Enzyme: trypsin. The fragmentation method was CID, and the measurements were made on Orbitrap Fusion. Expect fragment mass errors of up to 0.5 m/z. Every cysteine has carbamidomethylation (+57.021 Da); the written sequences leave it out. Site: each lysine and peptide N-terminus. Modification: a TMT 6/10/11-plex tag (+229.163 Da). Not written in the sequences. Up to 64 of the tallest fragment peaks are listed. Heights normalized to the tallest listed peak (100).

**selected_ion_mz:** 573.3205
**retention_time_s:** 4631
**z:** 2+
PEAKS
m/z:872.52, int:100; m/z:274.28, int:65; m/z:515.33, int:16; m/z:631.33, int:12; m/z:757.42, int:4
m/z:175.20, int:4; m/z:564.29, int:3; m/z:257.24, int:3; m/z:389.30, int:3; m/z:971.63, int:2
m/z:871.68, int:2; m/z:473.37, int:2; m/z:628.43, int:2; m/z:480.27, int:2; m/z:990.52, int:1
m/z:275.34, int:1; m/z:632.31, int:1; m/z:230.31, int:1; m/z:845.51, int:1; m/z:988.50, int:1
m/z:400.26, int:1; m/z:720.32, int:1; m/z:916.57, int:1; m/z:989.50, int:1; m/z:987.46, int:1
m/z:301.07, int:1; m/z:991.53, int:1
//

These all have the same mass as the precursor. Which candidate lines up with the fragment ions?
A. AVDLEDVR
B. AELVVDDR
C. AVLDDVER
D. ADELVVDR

AVDLEDVR, listed as A. b and y ions that find a matching peak: 12 for A, 4 for B, 6 for C and 6 for D.

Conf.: 99%
Peaks accounted for:
mz,ion
175.20,y1
274.28,y2
389.30,y3
631.33,y5
515.33,b3
628.43,b4
757.42,b5
872.52,b6
971.63,b7
257.24,y2-NH3
564.29,parent-H2O(2+)
632.31,y5+i